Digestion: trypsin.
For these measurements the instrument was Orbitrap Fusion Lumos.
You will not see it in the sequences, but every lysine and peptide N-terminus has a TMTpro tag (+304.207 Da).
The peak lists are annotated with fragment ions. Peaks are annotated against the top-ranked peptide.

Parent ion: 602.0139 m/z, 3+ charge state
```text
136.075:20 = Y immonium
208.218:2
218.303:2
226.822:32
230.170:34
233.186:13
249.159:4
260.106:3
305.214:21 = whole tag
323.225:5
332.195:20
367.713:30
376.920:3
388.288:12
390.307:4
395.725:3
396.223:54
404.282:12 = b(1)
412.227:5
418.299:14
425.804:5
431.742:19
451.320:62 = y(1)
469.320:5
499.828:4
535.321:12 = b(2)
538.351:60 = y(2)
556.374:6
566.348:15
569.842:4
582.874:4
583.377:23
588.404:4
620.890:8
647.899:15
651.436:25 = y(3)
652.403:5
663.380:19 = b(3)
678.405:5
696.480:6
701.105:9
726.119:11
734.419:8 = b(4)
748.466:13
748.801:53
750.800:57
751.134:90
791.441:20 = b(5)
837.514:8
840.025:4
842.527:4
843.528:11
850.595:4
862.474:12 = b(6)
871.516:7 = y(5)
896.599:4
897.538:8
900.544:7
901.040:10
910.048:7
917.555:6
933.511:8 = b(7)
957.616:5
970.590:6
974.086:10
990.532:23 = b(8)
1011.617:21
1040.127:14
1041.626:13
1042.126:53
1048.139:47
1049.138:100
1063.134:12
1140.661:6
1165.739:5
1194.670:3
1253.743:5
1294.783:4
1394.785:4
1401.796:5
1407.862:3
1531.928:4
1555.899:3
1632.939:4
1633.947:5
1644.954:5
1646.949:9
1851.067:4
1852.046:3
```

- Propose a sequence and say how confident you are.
  1) VMQAGAAGYLSK: 99%